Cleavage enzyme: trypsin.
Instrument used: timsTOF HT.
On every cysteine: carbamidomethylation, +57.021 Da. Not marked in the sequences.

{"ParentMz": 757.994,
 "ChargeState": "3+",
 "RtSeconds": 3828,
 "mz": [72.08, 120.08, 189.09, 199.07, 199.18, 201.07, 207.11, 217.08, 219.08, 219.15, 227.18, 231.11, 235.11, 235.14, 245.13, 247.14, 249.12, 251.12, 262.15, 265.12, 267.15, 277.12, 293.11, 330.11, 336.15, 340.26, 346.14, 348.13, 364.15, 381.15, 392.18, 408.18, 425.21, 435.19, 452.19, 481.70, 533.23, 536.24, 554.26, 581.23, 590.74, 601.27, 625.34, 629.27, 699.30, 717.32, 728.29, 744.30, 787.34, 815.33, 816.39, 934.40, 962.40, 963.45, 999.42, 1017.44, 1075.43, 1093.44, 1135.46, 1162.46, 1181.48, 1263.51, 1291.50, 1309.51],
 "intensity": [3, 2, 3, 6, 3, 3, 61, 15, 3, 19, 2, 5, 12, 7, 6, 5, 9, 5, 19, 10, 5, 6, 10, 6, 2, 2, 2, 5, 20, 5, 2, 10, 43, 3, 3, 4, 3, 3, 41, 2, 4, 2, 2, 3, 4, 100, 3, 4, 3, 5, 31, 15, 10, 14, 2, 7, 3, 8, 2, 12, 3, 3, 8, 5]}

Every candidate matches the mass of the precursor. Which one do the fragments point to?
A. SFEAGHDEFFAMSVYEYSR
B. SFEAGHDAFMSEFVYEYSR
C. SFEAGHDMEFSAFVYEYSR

B; SFEAGHDAFMSEFVYEYSR. Number of matched b and y ions: 10 for A, 17 for B and 12 for C.

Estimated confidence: high, 99%
Matched peaks: imm(V) at 72.08, imm(F) at 120.08, SE-CO internal at 189.09, SE-H2O internal at 199.07, MS-H2O internal at 201.07, a2 at 207.11, SE internal at 217.08, MS internal at 219.08, FV-CO internal at 219.15, b2 at 235.11, y2-NH3 at 245.13, FV internal at 247.14, FE-CO internal at 249.12, y2 at 262.15, YE-CO internal at 265.12, FE internal at 277.12, YE internal at 293.11, a3 at 336.15, b3-H2O at 346.14, b3 at 364.15, AGHD internal at 381.15, VYE internal at 392.18, y3-NH3 at 408.18, y3 at 425.21, b4 at 435.19, b9²⁺ at 481.70, y4-H2O at 536.24, y4 at 554.26, b11²⁺ at 590.74, a6 at 601.27, b6 at 629.27, y5-H2O at 699.30, y5 at 717.32, b7 at 744.30, b8 at 815.33, y6 at 816.39, a9 at 934.40, b9 at 962.40, y7 at 963.45, b10-H2O at 1075.43, b10 at 1093.44, b11-H2O at 1162.46, b12-H2O at 1291.50, b12 at 1309.51